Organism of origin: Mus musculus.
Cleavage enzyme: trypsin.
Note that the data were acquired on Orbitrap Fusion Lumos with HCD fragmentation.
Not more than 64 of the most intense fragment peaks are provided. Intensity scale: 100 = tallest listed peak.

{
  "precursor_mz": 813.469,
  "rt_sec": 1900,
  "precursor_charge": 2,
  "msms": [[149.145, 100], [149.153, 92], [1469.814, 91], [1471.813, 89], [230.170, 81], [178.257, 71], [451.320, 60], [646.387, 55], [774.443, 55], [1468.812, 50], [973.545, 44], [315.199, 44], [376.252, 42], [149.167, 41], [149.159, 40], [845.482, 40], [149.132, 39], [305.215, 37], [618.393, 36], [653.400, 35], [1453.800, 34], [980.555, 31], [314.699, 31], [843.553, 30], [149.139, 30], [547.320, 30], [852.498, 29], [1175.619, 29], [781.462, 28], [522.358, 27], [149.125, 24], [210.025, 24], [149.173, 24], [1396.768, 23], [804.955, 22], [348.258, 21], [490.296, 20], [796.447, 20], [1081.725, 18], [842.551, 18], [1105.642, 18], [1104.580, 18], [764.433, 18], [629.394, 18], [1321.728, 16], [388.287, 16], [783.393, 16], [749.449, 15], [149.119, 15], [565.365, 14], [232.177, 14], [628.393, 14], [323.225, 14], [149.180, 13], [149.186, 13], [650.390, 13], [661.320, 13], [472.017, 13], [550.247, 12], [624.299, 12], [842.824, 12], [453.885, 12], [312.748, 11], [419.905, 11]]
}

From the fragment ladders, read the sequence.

A precursor at m/z 813.469 with charge 2+ means a neutral mass of 1624.923 Da.

The y ladder begins at 19.018 (water plus a proton) and is read from the C-terminus:
y1 451.320: +432.302 = K(+304.21)
y2 522.358: +71.038 = A
y3 653.400: +131.042 = M
y4 781.462: +128.062 = Q
y5 852.498: +71.036 = A
y6 980.555: +128.057 = Q
From the end of the y ladder to the whole peptide (MH+): 645.38 = a gap, not read here

b ladder (N-terminus first), start = proton (1.007):
b1 376.252: +375.245 = A with the terminal +304.21
b2 490.296: +114.044 = N
b3 547.320: +57.024 = G
b4 646.387: +99.067 = V
b5 774.443: +128.056 = Q
b6 845.482: +71.039 = A
b7 973.545: +128.063 = Q
b8 1104.580: +131.035 = M
b9 1175.619: +71.039 = A
Delta mass, final b ion to full peptide (MH+ minus water): 432.30 = K(+304.21)

Calculated mass 1624.922 Da; matched peptide [TMTpro]-ANGVQAQMAK[TMTpro].

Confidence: 0.99
Peak identities: y_1 451.320; b_4 646.387; b_5 774.443; b_7 973.545; b_1 376.252; b_6 845.482; whole tag 305.215; a_4 618.393; y_3 653.400; y_6 980.555; b_3 547.320; y_5 852.498; b_9 1175.619; y_4 781.462; y_2 522.358; p-NH3²⁺ 804.955; a_1 348.258; b_2 490.296; b_8 1104.580; y_4-NH3 764.433